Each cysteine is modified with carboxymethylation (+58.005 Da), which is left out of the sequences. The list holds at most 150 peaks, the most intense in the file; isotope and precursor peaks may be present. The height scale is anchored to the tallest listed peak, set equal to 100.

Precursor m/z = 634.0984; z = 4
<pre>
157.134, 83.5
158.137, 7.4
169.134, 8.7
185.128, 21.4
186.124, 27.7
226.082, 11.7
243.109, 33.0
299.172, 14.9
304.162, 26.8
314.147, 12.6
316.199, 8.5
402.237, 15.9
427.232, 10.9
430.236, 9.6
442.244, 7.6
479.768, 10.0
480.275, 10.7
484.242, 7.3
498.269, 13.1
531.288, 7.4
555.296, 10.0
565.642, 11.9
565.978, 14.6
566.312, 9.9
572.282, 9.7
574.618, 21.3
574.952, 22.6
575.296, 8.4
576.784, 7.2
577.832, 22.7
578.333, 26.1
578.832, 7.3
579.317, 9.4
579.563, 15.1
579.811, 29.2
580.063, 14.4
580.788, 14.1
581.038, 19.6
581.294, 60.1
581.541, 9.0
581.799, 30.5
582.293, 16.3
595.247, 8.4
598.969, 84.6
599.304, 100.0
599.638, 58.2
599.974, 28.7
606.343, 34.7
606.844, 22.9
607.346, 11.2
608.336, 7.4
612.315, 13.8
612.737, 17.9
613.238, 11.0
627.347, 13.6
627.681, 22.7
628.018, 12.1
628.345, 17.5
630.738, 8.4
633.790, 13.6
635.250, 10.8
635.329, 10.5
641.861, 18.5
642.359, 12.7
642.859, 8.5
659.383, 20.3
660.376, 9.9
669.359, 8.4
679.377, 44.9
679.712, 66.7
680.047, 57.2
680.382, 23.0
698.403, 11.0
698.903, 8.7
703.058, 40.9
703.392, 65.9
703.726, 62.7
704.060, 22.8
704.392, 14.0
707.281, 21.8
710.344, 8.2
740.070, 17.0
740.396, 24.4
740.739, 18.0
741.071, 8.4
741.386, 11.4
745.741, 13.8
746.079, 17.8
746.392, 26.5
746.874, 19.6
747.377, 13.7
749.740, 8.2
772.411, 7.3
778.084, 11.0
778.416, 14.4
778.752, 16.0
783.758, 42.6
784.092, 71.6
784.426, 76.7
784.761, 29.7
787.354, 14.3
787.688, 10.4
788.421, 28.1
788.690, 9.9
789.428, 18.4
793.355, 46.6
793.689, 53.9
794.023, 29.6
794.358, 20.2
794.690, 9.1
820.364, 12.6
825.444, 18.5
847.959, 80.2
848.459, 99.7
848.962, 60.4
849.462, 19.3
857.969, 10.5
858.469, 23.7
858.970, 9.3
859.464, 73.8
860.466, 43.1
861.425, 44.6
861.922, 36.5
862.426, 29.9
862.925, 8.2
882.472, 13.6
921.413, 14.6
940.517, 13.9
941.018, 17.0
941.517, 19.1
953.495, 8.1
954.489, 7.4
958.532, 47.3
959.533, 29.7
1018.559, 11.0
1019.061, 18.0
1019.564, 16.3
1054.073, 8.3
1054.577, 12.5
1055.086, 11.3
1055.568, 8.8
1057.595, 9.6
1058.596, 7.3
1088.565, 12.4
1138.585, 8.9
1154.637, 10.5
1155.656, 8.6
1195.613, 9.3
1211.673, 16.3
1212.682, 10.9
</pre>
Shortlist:
* AINQAGVGKPSDLAGPVVAETRPGTK: 99%
Modifications: none | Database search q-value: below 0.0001
Fragment matches: a(2) at 157.134; a(2)+i at 158.137; b(2) at 185.128; b(3) at 299.172; int. NQA at 314.147; y(4) at 402.237; b(4) at 427.232; y(8)^2 at 430.236; y(9)^2 at 479.768; int. PSDLA at 484.242; b(5) at 498.269; b(6) at 555.296; y(17)^3 at 565.642; y(17)^3+i at 565.978; y(17)^3+2i at 566.312; y(11)^2 at 577.832; y(11)^2+i at 578.333; y(11)^2+2i at 578.832; y(12)^2 at 606.343; y(12)^2+i at 606.844; y(12)^2+2i at 607.346; y(18)^3 at 608.336; y(19)^3 at 627.347; y(19)^3+i at 627.681; y(19)^3+2i at 628.018; y(13)^2 at 641.861; y(13)^2+i at 642.359; y(13)^2+2i at 642.859; y(6) at 659.383; y(20)^3 at 660.376; y(21)^3 at 679.377; y(21)^3+i at 679.712; y(21)^3+2i at 680.047; y(21)^3+3i at 680.382; y(14)^2 at 698.403; y(14)^2+i at 698.903; y(22)^3 at 703.058; y(22)^3+i at 703.392; y(22)^3+2i at 703.726; y(22)^3+3i at 704.060; y(23)^3 at 745.741; y(23)^3+i at 746.079; y(24)^3 at 783.758; y(24)^3+i at 784.092; y(24)^3+2i at 784.426; y(24)^3+3i at 784.761; y(7) at 788.421; y(7)+i at 789.428; y(17)^2 at 847.959; y(17)^2+i at 848.459; y(17)^2+2i at 848.962; y(17)^2+3i at 849.462; y(8) at 859.464; y(8)+i at 860.466; y(19)^2 at 940.517; y(19)^2+i at 941.018; y(19)^2+2i at 941.517; y(9) at 958.532; y(9)+i at 959.533; y(21)^2 at 1018.559; y(21)^2+i at 1019.061; y(21)^2+2i at 1019.564; y(22)^2 at 1054.073; y(22)^2+i at 1054.577; y(22)^2+2i at 1055.086; y(10) at 1057.595; y(10)+i at 1058.596; b(12) at 1138.585; y(12) at 1211.673; y(12)+i at 1212.682

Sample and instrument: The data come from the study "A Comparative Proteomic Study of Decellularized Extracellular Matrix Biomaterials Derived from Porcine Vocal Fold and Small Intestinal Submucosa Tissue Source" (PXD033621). Sample source (organism): Sus scrofa. Experimental condition: material: vocal fold; treatment: decellularized. Enzyme: trypsin. The instrument was Orbitrap Fusion.